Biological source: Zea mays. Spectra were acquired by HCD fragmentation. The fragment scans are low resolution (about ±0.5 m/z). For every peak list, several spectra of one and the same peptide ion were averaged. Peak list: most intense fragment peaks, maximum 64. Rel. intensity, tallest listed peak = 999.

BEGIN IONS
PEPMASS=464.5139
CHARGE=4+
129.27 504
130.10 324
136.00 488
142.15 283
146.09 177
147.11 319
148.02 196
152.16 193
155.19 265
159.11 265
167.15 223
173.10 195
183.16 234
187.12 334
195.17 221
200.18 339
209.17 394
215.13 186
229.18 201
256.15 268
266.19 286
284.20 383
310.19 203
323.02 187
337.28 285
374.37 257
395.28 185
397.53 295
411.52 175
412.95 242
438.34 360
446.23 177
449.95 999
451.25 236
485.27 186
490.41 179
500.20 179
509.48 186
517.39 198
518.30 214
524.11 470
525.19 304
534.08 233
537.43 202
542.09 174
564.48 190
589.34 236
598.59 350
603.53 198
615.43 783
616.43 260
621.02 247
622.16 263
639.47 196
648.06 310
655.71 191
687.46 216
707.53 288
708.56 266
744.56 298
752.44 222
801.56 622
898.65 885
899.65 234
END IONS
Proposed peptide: LTAHQVLGHPWLQNIK, firm
Modified residues: none; Chemical formula: C86H135N25O21; Calculated mass: 1854.0264 Da; Matched intensity: 36%; Bond coverage: 9 of 15; Residues whose order the peaks leave open: L1-T2, H4-V6, L7-G8, L12-Q13, N14-I15
Fragment ions: 129.27: y1-H2O, 147.11: y1, 159.11: imm. W, 187.12: a2, 215.13: b2, 374.37: y3, 449.95: y7^2, 518.30: y8^2, 524.11: y13^3, 603.53: y10^2, 615.43: y5, 616.43: y5 M+1, 621.02: b11^2, 801.56: y6, 898.65: y7, 899.65: y7 M+1